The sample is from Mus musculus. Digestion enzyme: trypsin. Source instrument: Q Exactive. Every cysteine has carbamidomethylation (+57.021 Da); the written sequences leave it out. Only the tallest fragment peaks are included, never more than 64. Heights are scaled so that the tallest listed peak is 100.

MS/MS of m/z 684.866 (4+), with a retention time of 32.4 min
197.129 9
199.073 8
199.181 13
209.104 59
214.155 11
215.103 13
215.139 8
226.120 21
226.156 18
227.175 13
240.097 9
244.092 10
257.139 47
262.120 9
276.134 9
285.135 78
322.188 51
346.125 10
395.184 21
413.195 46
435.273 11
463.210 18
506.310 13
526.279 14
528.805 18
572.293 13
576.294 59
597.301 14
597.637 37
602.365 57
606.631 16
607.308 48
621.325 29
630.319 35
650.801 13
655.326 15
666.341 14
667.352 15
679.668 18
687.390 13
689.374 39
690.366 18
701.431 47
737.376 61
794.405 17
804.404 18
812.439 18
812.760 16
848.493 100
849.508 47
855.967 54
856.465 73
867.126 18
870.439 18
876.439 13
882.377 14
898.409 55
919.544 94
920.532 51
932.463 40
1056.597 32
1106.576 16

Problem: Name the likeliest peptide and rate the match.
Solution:
* HFQLEQDKPKEQTAHAFVNVLTR: 0.99

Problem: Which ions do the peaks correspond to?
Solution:
848.493 y7
919.544 y8
285.135 b2
856.465 y15(2+) 13C
209.104 AH internal
602.365 y5
898.409 b7
855.967 y15(2+)
257.139 a2
701.431 y6
413.195 b3
630.319 b16(3+)
1056.597 y9
395.184 b3-H2O
867.126 y22(3+)
226.156 KP internal
528.805 y9(2+)
606.631 b15(3+)
655.326 b5
526.279 b4
244.092 QD internal
276.134 FQ internal
197.129 LT-H2O internal
215.139 LT internal

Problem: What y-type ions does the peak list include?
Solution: y5, y6, y7, y8, y9, y15 and y22.

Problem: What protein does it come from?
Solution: Fatty acid synthase (Fasn, P19096), residues 1509 to 1531.

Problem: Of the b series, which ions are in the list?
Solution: b2, b3, b4, b5, b7, b15 and b16.

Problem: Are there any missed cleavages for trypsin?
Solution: 1 in total, after K10.